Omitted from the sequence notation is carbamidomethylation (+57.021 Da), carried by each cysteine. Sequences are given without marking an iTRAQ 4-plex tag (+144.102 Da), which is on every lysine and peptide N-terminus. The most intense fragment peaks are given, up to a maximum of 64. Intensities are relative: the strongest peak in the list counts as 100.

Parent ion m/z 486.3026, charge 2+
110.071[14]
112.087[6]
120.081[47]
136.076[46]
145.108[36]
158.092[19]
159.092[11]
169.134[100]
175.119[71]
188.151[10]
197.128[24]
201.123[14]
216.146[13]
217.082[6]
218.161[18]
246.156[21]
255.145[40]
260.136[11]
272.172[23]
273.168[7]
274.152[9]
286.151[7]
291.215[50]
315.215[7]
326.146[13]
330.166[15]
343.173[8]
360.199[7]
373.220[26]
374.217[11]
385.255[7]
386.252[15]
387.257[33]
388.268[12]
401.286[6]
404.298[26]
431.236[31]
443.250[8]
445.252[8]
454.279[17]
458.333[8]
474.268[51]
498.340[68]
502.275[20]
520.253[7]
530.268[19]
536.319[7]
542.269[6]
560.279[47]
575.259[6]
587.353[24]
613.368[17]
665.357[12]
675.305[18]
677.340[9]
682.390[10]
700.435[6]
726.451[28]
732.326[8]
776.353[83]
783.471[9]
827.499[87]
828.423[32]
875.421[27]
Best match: TLDIIPR (confident)
Modifications: only the fixed ones
Mass error: -2.7 ppm
Bonds covered: 6 of 6
Measured neutral mass: 970.591 Da
Order not fixed by the main ion series: none
Peak identities:
mz,ion
175.119,y1
498.340,y4
474.268,b3
255.145,y2-17
145.108,cleaved tag
726.451,y6
587.353,b4
272.172,y2
246.156,b1
158.092,y1-17
218.161,a1
613.368,y5
385.255,y3
112.087,immonium R-17
700.435,b5

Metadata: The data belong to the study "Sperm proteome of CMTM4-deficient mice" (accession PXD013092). The origin of the sample is Mus musculus. The sample: material: sperm; itraq mix: Cmtm4 knockout and wild type. Enzyme: trypsin. The instrument used was Q Exactive.